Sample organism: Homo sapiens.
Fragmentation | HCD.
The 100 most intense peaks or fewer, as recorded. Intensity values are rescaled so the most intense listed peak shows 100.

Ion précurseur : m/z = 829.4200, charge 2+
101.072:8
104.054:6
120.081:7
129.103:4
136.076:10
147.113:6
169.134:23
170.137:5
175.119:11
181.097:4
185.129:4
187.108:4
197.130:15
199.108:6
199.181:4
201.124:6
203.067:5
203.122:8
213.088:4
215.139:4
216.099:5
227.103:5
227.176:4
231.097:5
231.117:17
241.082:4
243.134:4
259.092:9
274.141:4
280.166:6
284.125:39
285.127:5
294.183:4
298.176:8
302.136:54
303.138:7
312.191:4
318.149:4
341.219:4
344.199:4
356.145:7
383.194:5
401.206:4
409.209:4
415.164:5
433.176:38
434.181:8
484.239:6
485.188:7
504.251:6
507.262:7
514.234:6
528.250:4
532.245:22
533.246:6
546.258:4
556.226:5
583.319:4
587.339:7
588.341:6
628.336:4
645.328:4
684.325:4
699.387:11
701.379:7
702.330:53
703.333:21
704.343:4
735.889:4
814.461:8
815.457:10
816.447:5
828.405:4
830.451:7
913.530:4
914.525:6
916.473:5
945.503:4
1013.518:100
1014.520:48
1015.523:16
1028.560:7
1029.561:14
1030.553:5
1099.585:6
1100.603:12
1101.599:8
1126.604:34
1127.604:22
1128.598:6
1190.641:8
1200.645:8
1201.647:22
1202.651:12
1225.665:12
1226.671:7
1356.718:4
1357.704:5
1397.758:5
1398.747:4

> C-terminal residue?
K, that is, lysine.

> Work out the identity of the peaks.
147.11  y1 +K
702.33  y6
916.47  y8 +TI
1013.52  y9 +P
507.26  y9++
1126.60  y10 +L
1225.67  y11 +V
1356.72  y12 +M
203.07  b2 +DS
302.14  b3 +V
433.18  b4 +M
532.25  b5 +V
645.33  b6 +L
129.10  y1-H2O
201.12  y2-NH3
684.33  y6-H2O
284.13  b3-H2O
415.16  b4-H2O
514.23  b5-H2O
274.14  a3
504.25  a5
181.10  internal-PT-H2O
187.11  internal-SV
197.13  internal-TI-H2O
199.11  internal-PT
203.12  internal-VM-CO
215.14  internal-TI
227.10  internal-PE
231.10  internal-EE-CO
231.12  internal-VM
241.08  internal-EE-H2O
259.09  internal-EE
294.18  internal-LPT-H2O
312.19  internal-LPT
318.15  internal-SVM
344.20  internal-MVL
356.15  internal-PEE
485.19  internal-PEEE
556.23  internal-PEEEA
104.05  immonium M
285.13  b3-H2O M+1
303.14  b3 M+1
434.18  b4 M+1
533.25  b5 M+1
703.33  y6 M+1
1014.52  y9 M+1
1015.52  y9 M+2
1127.60  y10 M+1
1128.60  y10 M+2
1226.67  y11 M+1

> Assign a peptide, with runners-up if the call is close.
DSVMVLPTIPEEEAK
ID confidence: firm, 99%

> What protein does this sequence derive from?
Peroxiredoxin-6 (PRDX6, P30041), residues 185 to 199.

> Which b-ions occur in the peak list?
b2, b3, b4, b5 and b6.

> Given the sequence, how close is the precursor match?
The expected m/z is 829.4213, making the error -1.6 ppm.

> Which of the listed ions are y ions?
y1, y6, y8, y9, y10, y11 and y12.